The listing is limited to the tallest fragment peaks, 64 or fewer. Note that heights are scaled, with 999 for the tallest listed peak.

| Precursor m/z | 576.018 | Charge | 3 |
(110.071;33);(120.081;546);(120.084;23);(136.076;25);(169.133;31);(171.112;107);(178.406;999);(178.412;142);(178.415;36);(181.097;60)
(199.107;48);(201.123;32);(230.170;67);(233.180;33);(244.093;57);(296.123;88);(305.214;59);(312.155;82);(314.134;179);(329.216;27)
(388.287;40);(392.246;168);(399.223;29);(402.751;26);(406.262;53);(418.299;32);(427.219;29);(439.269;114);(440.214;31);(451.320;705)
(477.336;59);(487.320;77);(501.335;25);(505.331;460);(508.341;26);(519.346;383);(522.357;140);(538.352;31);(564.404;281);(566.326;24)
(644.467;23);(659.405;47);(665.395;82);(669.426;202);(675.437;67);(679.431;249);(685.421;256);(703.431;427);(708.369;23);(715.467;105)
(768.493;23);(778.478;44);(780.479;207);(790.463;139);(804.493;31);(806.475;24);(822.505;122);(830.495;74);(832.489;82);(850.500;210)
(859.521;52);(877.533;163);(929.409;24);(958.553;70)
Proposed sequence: [TMTpro]-TLPVDQVFAK[TMTpro] (99%)
Theoretical neutral mass: 1725.0322 Da
Bonds covered: 8 of 9
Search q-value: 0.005
Protein: Receptor-type tyrosine-protein phosphatase delta (PTPRD, P23468)
Protein positions: 1013-1022
Taxon: Homo sapiens
Observed mass: 1725.032 Da
Order not shown by the fragments: P3-V4
Assignments: 120.081 -> imm(F); 305.214 -> intact tag; 312.155 -> int PVD; 406.262 -> b1; 440.214 -> int PVDQ; 451.320 -> y1; 501.335 -> b2-H2O; 505.331 -> y2-NH3; 519.346 -> b2; 522.357 -> y2; 669.426 -> y3; 715.467 -> b4; 768.493 -> y4; 830.495 -> b5; 958.553 -> b6

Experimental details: Sample: Homo sapiens. The sample was digested using trypsin. Instrument: Orbitrap Fusion Lumos, HCD.